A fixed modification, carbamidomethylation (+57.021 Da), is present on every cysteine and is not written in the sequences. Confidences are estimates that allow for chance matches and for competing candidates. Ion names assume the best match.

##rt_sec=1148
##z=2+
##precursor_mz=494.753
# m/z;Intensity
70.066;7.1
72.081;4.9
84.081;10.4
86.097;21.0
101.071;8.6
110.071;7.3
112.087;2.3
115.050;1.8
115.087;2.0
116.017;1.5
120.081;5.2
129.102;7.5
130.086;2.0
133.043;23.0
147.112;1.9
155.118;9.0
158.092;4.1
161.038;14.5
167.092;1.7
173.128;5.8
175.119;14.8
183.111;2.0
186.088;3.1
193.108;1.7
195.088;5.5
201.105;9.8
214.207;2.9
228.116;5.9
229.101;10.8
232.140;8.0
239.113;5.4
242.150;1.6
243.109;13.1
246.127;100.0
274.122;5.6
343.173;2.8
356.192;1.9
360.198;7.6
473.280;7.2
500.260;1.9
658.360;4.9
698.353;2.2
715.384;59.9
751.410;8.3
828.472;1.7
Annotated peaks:
86.097  Imm-L/I
101.071  Imm-Q
112.087  Imm-R-NH3
115.050  internal GG
133.043  a1+
158.092  y1-NH3+
175.119  y1+
186.088  internal GQ
232.140  y2+
242.150  internal QI
243.109  internal GGQ
246.127  a2+
274.122  b2+
343.173  y3-NH3+
356.192  internal IGGQ
360.198  y3+
473.280  y4+
658.360  y6+
698.353  y7-NH3+
715.384  y7+
828.472  y8+
Leading candidate: CIGGQIQGR
Confidence: 99%
Calculated monoisotopic mass: 987.4920 Da
Backbone bonds with an ion: 7 of 8
Precursor neutral mass: 987.491 Da
Residues whose order the peaks leave open: G4-Q5

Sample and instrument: The sample comes from Hyphomicrobium sp. MC8b. Recorded for this sample: strain: MC8b; material: cells; medium: mineral minimal medium; time: exponential phase; genome: PRJEB40967. The protein sample was treated with trypsin for digestion. The data come from Q Exactive HF.